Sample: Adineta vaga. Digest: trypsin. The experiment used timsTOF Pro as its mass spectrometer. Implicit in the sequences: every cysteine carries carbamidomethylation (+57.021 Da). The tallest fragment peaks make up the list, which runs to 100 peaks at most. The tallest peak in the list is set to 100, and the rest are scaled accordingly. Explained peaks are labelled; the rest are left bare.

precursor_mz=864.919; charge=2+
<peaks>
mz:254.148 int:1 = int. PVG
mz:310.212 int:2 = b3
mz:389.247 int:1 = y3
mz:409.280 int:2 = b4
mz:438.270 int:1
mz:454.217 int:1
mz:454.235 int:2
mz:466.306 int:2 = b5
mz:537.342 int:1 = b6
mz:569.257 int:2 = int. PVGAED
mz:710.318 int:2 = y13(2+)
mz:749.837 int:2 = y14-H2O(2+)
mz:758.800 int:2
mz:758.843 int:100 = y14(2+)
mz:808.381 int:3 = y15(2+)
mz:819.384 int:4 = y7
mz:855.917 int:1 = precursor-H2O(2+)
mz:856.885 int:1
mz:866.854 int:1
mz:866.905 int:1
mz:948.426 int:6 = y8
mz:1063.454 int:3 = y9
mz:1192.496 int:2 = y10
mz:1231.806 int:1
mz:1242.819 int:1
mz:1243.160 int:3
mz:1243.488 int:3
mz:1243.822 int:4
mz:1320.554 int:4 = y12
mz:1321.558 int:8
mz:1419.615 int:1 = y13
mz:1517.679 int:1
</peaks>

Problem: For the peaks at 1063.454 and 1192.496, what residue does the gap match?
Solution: The gap is 129.042, which matches glutamate (E), residue mass 129.043.

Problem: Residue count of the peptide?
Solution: Peptide length = 16 residues.

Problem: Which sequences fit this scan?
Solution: LVPVGAEDEGDQ[Deamidated]ETLR
P(correct): 90%
Not ruled out: nothing close

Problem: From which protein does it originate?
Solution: Nucleolar protein 10 (EDS130_LOCUS17428, A0A814KL58, Adineta ricciae), residues 579 to 594 (not unique: other genes encoding it, 1).

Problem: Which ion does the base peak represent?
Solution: Assignment for m/z 758.843: y14(2+), i.e. the last 14 residues (PVGAEDEGDQETLR), charge 2+.

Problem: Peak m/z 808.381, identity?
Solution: m/z 808.381: y15(2+), the last 15 residues (VPVGAEDEGDQETLR), charge 2+.

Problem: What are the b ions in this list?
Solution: b3, b4, b5 and b6.